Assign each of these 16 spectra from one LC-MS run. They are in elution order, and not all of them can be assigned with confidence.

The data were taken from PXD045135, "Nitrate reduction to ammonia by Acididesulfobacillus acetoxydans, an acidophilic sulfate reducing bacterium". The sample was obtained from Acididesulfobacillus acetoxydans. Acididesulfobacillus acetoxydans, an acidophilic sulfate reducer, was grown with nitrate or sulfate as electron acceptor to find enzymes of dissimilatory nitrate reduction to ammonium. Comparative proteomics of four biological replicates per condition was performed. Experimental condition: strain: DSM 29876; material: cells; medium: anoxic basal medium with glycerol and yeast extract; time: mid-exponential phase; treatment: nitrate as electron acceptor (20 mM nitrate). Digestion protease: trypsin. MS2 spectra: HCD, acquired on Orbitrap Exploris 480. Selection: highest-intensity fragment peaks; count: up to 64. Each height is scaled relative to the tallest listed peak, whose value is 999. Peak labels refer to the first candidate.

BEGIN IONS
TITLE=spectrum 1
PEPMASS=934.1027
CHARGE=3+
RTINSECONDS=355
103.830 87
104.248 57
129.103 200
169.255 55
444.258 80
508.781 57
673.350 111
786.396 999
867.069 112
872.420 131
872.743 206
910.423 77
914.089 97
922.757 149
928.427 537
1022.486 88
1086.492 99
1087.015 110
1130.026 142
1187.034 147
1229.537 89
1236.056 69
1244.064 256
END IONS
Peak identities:
444.26 y(7)++
508.78 y(8)++
673.35 y(12)++
786.40 y(14)++
1086.49 y(19)++
1130.03 y(20)++
1187.03 y(21)++
1244.06 y(22)++
910.42 y(24)+++
1229.54 b(11)
928.43 precursor-NH3+++
Call: ANKNNSENQNDPENAGSEGKEERLR (90%)
Chemical formula: C109H178N40O47 | From protein: NAD synthase (DEACI_2545, A0A8S0Y3A7)

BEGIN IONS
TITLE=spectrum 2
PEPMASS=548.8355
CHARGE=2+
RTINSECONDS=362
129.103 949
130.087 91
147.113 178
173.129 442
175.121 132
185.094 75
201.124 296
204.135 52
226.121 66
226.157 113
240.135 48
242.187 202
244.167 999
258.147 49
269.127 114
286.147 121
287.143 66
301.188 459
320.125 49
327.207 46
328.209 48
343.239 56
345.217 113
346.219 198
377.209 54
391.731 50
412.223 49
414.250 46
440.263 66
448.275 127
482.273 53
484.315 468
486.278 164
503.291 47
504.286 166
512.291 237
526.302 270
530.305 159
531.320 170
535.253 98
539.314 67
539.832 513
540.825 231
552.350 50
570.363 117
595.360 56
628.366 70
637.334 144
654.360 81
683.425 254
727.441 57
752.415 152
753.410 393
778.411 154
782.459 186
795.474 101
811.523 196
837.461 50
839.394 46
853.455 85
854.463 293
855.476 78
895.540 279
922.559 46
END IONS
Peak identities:
147.11 y(1)
204.14 y(2)
301.19 y(3)
526.30 y(5)
654.36 y(6)
782.46 y(7)
391.73 y(7)++
895.54 y(8)
448.28 y(8)++
201.12 b(2)
570.36 b(5)
795.47 b(7)
129.10 y(1)-H2O
130.09 y(1)-NH3
412.22 y(4)-NH3
637.33 y(6)-NH3
552.35 b(5)-H2O
173.13 a(2)
482.27 KQPQ internal
Call: TVLKQPQPGK picked at isotope +1 (90%); or ERKPLLQGR (5%)
Different peptides fit this precursor.
Chemical formula: C49H86N14O14

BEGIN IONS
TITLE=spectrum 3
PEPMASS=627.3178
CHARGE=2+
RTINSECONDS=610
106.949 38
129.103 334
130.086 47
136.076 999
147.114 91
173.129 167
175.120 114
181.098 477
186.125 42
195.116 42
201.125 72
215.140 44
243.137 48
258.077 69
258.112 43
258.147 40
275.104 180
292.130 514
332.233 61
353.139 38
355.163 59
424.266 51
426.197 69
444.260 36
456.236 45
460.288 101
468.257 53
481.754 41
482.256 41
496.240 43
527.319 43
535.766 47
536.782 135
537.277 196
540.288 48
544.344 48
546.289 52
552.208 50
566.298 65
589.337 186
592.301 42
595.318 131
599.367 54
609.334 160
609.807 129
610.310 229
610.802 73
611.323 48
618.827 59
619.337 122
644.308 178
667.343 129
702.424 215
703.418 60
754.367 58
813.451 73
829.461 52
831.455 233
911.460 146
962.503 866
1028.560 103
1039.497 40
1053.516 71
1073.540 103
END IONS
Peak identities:
147.11 y(1)
332.23 y(3)
460.29 y(4)
589.34 y(5)
702.42 y(6)
831.46 y(7)
962.50 y(8)
481.75 y(8)++
292.13 b(2)
552.21 b(4)
129.10 y(1)-H2O
130.09 y(1)-NH3
813.45 y(7)-H2O
1073.54 y(9)-NH3
536.78 y(9)-H2O++
537.28 y(9)-NH3++
275.10 b(2)-NH3
186.13 GK internal
215.14 EI-CO internal
243.14 EI internal
258.11 EQ internal
136.08 imm(Y)
482.26 y(8)++ M+1
Call: YQMEIEQGKK (99%)
Chemical formula: C54H88N14O18S | From protein: Methylmalonyl-CoA mutase (DEACI_2477, A0A8S0W3L3)

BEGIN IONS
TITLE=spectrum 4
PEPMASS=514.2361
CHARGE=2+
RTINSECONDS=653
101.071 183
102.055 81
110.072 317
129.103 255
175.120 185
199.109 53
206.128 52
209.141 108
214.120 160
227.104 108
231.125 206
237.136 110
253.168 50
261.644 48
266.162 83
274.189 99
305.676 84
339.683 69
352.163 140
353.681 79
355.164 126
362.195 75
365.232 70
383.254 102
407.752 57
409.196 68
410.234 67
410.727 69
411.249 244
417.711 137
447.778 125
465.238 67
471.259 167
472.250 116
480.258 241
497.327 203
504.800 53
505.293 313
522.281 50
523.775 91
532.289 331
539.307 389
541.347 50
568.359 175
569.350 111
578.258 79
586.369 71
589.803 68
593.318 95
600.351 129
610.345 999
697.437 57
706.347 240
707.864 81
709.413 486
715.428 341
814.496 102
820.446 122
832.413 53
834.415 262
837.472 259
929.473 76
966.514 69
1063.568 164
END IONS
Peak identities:
175.12 y(1)
102.06 imm(E)
110.07 imm(H)
Call: HWEVDGER (60%)
Apparently also in the isolation window: KHVDPEQVAQHVR, charge 3, m/z 514.95; its peaks: b(2) 266.16, y(2) 274.19, b(3) 365.23, y(3) 411.25, b(4) 480.26, y(4) 539.31, y(5) 610.35, b(6) 706.35, y(6) 709.41, b(7) 834.42, y(7) 837.47, y(8) 966.51, y(9) 1063.57

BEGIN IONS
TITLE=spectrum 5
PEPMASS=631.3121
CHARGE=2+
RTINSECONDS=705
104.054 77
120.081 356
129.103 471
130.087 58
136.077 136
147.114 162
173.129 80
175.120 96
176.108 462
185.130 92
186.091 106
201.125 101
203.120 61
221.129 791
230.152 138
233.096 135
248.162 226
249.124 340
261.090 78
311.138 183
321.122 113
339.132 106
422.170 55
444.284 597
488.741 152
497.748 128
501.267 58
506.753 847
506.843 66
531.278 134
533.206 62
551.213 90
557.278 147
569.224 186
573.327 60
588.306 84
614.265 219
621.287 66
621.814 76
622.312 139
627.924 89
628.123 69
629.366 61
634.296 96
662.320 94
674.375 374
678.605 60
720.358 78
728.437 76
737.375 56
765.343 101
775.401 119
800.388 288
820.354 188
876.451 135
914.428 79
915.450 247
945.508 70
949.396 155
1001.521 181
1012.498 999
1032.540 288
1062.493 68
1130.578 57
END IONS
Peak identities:
147.11 y(1)
501.27 y(5)
588.31 y(6)
800.39 y(8)
914.43 y(9)
185.13 b(2)
129.10 y(1)-H2O
130.09 y(1)-NH3
201.13 y(2)-NH3
622.31 precursor-H2O++
136.08 imm(Y)
Call: LAYNPDSPDAAK (90%)
Chemical formula: C55H84N14O20 | From protein: Flagellar basal-body rod protein FlgC (DEACI_0272, A0A8S0X723)

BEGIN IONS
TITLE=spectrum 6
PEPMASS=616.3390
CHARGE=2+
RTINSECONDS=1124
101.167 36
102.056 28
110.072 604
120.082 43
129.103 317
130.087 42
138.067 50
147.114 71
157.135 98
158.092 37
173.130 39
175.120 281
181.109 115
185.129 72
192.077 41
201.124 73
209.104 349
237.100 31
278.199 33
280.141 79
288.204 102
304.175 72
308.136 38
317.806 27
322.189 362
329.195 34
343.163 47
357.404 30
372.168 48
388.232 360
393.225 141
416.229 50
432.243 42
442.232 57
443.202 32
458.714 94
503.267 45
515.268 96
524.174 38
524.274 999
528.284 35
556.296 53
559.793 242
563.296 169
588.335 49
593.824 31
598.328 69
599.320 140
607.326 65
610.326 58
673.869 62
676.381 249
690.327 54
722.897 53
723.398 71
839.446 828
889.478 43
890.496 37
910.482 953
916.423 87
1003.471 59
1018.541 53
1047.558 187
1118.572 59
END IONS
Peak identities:
175.12 y(1)
329.20 y(3)
416.23 y(4)
563.30 y(5)
676.38 y(6)
839.45 y(7)
910.48 y(8)
524.27 y(9)++
1118.57 y(10)
559.79 y(10)++
185.13 b(2)
322.19 b(3)
393.23 b(4)
556.30 b(5)
158.09 y(1)-NH3
515.27 y(9)-H2O++
304.18 b(3)-H2O
157.14 a(2)
607.33 precursor-H2O++
181.11 AH-CO internal
209.10 AH internal
280.14 AHA internal
372.17 HAY internal
110.07 imm(H)
120.08 imm(F)
Call: IAHAYLFSGPR (99%)
Chemical formula: C58H86N16O14 | From protein: DNA-directed DNA polymerase (DEACI_0489, A0A8S0Y1R6)

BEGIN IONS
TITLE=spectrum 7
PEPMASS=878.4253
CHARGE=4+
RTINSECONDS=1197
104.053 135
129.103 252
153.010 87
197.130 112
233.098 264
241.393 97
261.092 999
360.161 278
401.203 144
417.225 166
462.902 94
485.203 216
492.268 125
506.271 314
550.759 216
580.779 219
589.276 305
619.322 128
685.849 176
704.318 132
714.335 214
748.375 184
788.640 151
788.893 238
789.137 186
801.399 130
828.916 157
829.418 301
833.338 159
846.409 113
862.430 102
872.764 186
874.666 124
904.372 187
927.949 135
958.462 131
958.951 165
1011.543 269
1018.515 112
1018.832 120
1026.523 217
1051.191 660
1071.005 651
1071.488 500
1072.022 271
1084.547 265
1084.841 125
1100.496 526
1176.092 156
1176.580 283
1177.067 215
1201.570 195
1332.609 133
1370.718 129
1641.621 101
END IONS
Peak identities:
417.23 y(5)
589.28 y(7)
833.34 y(9)
904.37 y(10)
1100.50 y(12)
550.76 y(12)++
1201.57 y(13)
1332.61 y(14)
828.92 y(17)++
958.46 y(20)++
1071.01 y(22)++
714.34 y(22)+++
1176.09 y(24)++
1018.83 y(30)+++
1051.19 y(31)+++
788.64 y(31)++++
261.09 b(2)
360.16 b(3)
580.78 b(10)++
1370.72 b(12)
685.85 b(12)++
927.95 b(17)++
233.10 a(2)
197.13 VP internal
485.20 PQGSD internal
104.05 imm(M)
788.89 y(31)++++ M+1
789.14 y(31)++++ M+2
829.42 y(17)++ M+1
Call: MEVPPEKHPDPLPQGSDPVKMTPVAEDGDGAGGR (90%)
Chemical formula: C149H236N42O52S2 | From protein: FtsK gamma domain protein (DEACI_2087, A0A8S0X574)

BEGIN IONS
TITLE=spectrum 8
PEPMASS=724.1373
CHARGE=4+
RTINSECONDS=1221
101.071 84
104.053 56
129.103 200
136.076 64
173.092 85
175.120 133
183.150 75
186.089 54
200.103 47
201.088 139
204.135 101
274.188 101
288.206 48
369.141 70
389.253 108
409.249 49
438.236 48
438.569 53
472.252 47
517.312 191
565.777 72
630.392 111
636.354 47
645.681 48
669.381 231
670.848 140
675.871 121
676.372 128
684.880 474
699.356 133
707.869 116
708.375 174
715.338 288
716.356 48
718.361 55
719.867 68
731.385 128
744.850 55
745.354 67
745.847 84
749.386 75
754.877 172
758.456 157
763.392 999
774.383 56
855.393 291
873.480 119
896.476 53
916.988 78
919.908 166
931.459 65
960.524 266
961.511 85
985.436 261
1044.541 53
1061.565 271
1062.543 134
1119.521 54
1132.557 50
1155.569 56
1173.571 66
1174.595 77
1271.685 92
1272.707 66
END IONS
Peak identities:
175.12 y(1)
288.21 y(2)
389.25 y(3)
517.31 y(4)
630.39 y(5)
758.46 y(6)
873.48 y(7)
960.52 y(8)
1061.57 y(9)
1271.69 y(11)
636.35 y(11)++
684.88 y(12)++
565.78 b(10)++
670.85 b(12)++
699.36 b(13)++
763.39 b(14)++
916.99 b(17)++
1132.56 b(21)++
472.25 y(8)-NH3++
1044.54 y(9)-NH3
675.87 y(12)-H2O++
676.37 y(12)-NH3++
754.88 b(14)-NH3++
719.87 precursor-NH3++++
186.09 GQ internal
409.25 PPLT internal
101.07 imm(Q)
104.05 imm(M)
Call: KLEGSDKPQM[+15.9949]PIGQPPLTSDQIQTIR (99%)
Chemical formula: C124H209N35O42S | From protein: Cytochrome b6 (DEACI_0719, A0A8S0X3G3)

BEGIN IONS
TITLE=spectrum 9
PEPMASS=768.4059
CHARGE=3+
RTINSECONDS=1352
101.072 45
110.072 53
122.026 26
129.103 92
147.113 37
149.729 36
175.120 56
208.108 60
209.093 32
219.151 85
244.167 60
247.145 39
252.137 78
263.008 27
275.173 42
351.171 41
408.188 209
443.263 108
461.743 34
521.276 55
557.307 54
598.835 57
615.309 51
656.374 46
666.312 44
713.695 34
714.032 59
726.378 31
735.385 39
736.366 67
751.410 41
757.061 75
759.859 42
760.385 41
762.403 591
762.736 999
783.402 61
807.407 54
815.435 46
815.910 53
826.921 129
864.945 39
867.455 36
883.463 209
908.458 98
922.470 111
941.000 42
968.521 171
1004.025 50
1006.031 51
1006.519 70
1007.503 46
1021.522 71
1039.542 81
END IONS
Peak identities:
147.11 y(1)
275.17 y(2)
443.26 y(4)
557.31 y(5)
656.37 y(6)
922.47 y(8)
461.74 y(8)++
783.40 y(14)++
826.92 y(15)++
883.46 y(16)++
968.52 y(18)++
1004.03 y(19)++
1039.54 y(20)++
129.10 y(1)-H2O
208.11 b(2)-H2O
209.09 b(2)-NH3
351.17 b(4)-NH3
408.19 b(5)-NH3
521.28 b(6)-NH3
908.46 b(10)-H2O
815.91 b(16)-NH3++
864.95 b(17)-H2O++
1006.03 b(20)-H2O++
1006.52 b(20)-NH3++
101.07 a(1)
762.40 precursor-H2O+++
762.74 precursor-NH3+++
110.07 imm(H)
Call: QPAAGLLSGMRVEAHEVNPAQK (99%)
Chemical formula: C98H163N31O31S

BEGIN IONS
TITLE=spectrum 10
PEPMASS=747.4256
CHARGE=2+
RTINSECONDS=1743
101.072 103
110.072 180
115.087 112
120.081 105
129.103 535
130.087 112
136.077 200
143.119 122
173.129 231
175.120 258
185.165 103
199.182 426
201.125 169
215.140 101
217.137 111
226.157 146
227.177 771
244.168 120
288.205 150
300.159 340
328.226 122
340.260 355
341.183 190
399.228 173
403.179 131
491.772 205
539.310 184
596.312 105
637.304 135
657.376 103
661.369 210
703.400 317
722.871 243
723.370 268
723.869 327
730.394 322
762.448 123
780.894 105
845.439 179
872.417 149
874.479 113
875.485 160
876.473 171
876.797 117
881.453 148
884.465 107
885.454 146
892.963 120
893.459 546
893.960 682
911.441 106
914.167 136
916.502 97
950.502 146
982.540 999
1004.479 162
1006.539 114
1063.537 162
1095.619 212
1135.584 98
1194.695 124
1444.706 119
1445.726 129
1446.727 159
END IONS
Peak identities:
175.12 y(1)
657.38 y(6)
982.54 y(9)
491.77 y(9)++
1095.62 y(10)
1194.70 y(11)
300.16 b(3)
399.23 b(4)
539.31 y(10)-H2O++
Call: GEIVLPEVGINPTR (90%)
Chemical formula: C66H112N18O21 | From protein: 3-phosphoshikimate 1-carboxyvinyltransferase (aroA, A0A8S0W8S4)

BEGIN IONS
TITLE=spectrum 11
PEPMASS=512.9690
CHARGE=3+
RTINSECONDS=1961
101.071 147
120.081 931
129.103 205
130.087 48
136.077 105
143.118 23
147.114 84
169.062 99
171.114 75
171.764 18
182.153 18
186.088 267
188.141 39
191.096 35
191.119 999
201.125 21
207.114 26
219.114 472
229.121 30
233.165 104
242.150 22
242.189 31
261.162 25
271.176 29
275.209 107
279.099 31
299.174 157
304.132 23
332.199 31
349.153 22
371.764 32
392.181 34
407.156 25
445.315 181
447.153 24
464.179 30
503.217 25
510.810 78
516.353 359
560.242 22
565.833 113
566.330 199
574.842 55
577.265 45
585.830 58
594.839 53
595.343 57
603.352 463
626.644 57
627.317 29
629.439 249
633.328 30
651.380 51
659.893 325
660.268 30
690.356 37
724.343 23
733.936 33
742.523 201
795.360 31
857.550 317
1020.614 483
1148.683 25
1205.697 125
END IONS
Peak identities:
147.11 y(1)
275.21 y(2)
445.32 y(4)
516.35 y(5)
629.44 y(6)
742.52 y(7)
371.76 y(7)++
857.55 y(8)
1020.61 y(9)
510.81 y(9)++
1148.68 y(10)
574.84 y(10)++
1205.70 y(11)
603.35 y(11)++
659.89 y(12)++
219.11 b(2)
332.20 b(3)
129.10 y(1)-H2O
130.09 y(1)-NH3
565.83 y(10)-H2O++
566.33 y(10)-NH3++
594.84 y(11)-NH3++
651.38 y(12)-NH3++
191.12 a(2)
143.12 LG-CO internal
171.11 LG internal
186.09 GQ internal
201.13 DL-CO internal
229.12 DL internal
233.17 FL-CO internal
242.15 LAG internal
242.19 LK internal
261.16 FL internal
279.10 YD internal
299.17 LGQ internal
349.15 GQY internal
392.18 YDL internal
407.16 QYD internal
464.18 GQYD internal
101.07 imm(Q)
120.08 imm(F)
136.08 imm(Y)
595.34 y(11)-NH3++ M+1
Call: AFLGQYDLLAGLKK (99%)
Chemical formula: C73H117N17O19 | From protein: Pyruvate:ferredoxin oxidoreductase (DEACI_1060, A0A8S0XVN2)

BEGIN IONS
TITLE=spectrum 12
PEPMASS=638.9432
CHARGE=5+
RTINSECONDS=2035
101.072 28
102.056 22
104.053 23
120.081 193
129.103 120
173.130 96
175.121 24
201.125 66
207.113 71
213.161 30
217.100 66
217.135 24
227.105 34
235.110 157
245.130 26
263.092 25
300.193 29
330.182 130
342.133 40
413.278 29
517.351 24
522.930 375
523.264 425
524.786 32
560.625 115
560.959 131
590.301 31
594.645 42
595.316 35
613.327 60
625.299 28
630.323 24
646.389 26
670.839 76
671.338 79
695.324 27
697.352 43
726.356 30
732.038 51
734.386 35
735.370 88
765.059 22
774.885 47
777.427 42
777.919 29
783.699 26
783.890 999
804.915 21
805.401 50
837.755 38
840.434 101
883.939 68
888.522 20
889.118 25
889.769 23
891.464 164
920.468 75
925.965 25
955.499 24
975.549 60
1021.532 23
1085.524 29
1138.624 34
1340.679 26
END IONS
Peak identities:
175.12 y(1)
777.43 y(12)++
891.46 y(14)++
594.65 y(14)+++
955.50 y(15)++
1085.52 y(17)++
805.40 y(19)+++
837.76 y(20)+++
889.12 y(22)+++
201.13 b(2)
300.19 b(3)
413.28 b(4)
920.47 b(24)+++
173.13 a(2)
101.07 imm(Q)
102.06 imm(E)
104.05 imm(M)
120.08 imm(F)
Call: TVVILPGPPFEMQPMFENHVRPELEKR (90%)
Chemical formula: C145H228N38O39S2 | From protein: Putative competence-damage inducible protein (cinA, A0A8S0XCI5)

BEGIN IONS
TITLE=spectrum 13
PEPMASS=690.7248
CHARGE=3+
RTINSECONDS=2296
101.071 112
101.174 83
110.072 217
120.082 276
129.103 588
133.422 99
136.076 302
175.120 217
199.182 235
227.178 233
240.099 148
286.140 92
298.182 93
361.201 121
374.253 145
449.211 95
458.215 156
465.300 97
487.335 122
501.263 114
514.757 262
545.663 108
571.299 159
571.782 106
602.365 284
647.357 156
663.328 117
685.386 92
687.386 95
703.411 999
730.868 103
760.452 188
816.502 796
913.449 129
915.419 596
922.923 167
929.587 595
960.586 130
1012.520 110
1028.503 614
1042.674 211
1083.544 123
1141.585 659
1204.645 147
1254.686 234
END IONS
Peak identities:
175.12 y(1)
374.25 y(3)
487.34 y(4)
602.37 y(5)
703.41 y(6)
816.50 y(7)
929.59 y(8)
465.30 y(8)++
1042.67 y(9)
915.42 b(8)
458.22 b(8)++
1028.50 b(9)
514.76 b(9)++
1141.59 b(10)
571.30 b(10)++
1254.69 b(11)
449.21 b(8)-H2O++
199.18 LL-CO internal
227.18 LL internal
101.07 imm(Q)
Call: DDLTRDQALLLLTDLAKR (99%)
Chemical formula: C89H156N26O30 | From protein: Cytosolic protein (DEACI_0978, A0A8S0W9E1)

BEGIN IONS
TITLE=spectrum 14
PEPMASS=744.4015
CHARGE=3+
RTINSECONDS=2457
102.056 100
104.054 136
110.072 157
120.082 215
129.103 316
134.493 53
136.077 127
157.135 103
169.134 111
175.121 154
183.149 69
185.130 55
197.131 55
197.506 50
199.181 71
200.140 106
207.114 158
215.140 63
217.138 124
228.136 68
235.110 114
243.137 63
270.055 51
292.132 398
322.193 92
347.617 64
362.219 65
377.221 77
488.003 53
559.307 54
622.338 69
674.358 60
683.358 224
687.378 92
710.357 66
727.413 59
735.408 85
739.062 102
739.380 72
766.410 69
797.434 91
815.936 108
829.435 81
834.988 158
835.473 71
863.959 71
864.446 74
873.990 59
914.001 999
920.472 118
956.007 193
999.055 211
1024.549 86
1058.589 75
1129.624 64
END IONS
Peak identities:
175.12 y(1)
559.31 y(10)++
766.41 y(13)++
815.94 y(14)++
914.00 y(16)++
999.06 y(18)++
235.11 b(2)
292.13 b(3)
956.01 b(18)-NH3++
207.11 a(2)
169.13 PV-CO internal
197.13 PV internal
215.14 LT internal
102.06 imm(E)
120.08 imm(F)
Call: SFGLPVVLWDERLTTAAAER (90%)
Chemical formula: C101H159N27O30 | From protein: Putative pre-16S rRNA nuclease (DEACI_1496, A0A8S0WNZ8)

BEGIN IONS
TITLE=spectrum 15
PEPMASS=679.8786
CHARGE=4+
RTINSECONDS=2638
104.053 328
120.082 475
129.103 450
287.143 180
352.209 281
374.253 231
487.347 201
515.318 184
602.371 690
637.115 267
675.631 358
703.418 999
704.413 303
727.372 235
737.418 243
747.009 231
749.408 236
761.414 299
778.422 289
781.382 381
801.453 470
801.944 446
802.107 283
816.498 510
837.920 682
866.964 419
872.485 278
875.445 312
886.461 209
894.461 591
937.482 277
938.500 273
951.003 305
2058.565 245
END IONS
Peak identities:
374.25 y(3)
602.37 y(5)
703.42 y(6)
352.21 y(6)++
816.50 y(7)
287.14 b(2)
781.38 b(13)++
837.92 b(14)++
894.46 b(15)++
951.00 b(16)++
675.63 precursor-NH3++++
104.05 imm(M)
Call: [+42.0106]-MLMTKDDLTRDQALLLLTDLAKR (90%)
Chemical formula: C117H206N32O37S2 | From protein: Cytosolic protein (DEACI_0978, A0A8S0W9E1)

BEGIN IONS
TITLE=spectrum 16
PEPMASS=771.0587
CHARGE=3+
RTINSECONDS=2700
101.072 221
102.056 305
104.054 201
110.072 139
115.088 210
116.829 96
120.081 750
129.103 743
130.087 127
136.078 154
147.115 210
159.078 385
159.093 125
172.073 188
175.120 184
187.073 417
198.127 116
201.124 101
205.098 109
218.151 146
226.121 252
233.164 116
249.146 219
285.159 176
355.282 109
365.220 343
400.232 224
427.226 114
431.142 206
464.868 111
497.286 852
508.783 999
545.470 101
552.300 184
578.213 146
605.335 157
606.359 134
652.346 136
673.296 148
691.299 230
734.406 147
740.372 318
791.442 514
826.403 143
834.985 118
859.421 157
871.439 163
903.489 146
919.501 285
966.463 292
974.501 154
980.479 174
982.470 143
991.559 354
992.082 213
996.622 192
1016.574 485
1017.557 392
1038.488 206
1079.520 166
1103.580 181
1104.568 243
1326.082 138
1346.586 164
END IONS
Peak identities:
147.12 y(1)
218.15 y(2)
365.22 y(3)
606.36 y(5)
791.44 y(7)
919.50 y(8)
1016.57 y(9)
508.78 y(9)++
1103.58 y(10)
552.30 y(10)++
187.07 b(2)
431.14 b(4)
578.21 b(5)
691.30 b(6)
966.46 b(8)
129.10 y(1)-H2O
130.09 y(1)-NH3
201.12 y(2)-NH3
673.30 b(6)-H2O
159.08 a(2)
198.13 PQ-CO internal
226.12 PQ internal
652.35 PQGQQI internal
101.07 imm(Q)
102.06 imm(E)
120.08 imm(F)
Call: DAEDFLKFLESPQGQQIFAK (99%)
Chemical formula: C106H159N25O33 | From protein: Molybdate-binding periplasmic protein (DEACI_0084, A0A8S0WDQ9)
Apparently also in the isolation window: TREGNDLWNEMKESGVIDKMSMVFGQMNEPPGAR, charge 5, m/z 771.57; its peaks: y(1) 175.12, y(4) 400.23, y(5) 497.29, y(7) 740.37, b(11) 1346.59